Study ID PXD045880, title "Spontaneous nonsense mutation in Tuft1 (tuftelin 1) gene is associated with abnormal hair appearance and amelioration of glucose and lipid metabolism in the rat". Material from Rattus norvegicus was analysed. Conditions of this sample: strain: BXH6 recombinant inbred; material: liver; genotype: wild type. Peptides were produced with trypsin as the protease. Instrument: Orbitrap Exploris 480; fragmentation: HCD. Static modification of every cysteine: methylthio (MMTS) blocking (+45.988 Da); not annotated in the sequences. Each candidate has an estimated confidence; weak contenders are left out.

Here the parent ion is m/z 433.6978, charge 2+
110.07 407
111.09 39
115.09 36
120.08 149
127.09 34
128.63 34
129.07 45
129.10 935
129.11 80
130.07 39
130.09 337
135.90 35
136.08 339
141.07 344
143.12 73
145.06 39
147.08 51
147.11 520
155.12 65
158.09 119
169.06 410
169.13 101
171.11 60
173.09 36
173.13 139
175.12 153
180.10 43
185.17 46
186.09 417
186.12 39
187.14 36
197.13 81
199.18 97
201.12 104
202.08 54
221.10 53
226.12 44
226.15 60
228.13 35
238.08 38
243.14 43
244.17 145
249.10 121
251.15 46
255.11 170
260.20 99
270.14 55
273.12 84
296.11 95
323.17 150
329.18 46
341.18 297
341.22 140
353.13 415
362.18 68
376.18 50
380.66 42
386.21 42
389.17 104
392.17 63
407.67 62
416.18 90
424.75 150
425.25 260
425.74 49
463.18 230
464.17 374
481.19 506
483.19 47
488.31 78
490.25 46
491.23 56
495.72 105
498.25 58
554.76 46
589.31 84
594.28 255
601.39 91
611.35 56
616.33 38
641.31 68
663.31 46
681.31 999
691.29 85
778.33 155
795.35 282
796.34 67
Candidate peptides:
  ANSIQGCK (confidence 99%)
Mods: only the fixed ones
Formula: C33H59N11O12S2
Monoisotopic mass: 865.3786 Da
Error: +2.8 ppm
Explained intensity: 53%
Backbone bonds with an ion: 7 of 7
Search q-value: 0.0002
Source protein: Coiled-coil domain-containing protein 25 (Ccdc25, D4AAU6)
Organism: Rattus norvegicus
Order taken from the database: none
Assigned peaks: y1 (147.11), y2 (296.11), y3 (353.13), y4 (481.19), y5 (594.28), y6 (681.31), y7 (795.35), b2 (186.09), b3 (273.12), b4 (386.21), y1-H2O (129.10), y1-NH3 (130.09), y4-NH3 (464.17), y7-NH3 (778.33), y7-H2O²⁺ (389.17), b2-NH3 (169.06), b3-H2O (255.11), a2 (158.09), int. SI-CO (173.13), int. SI (201.12), int. NS (202.08), int. SIQ (329.18)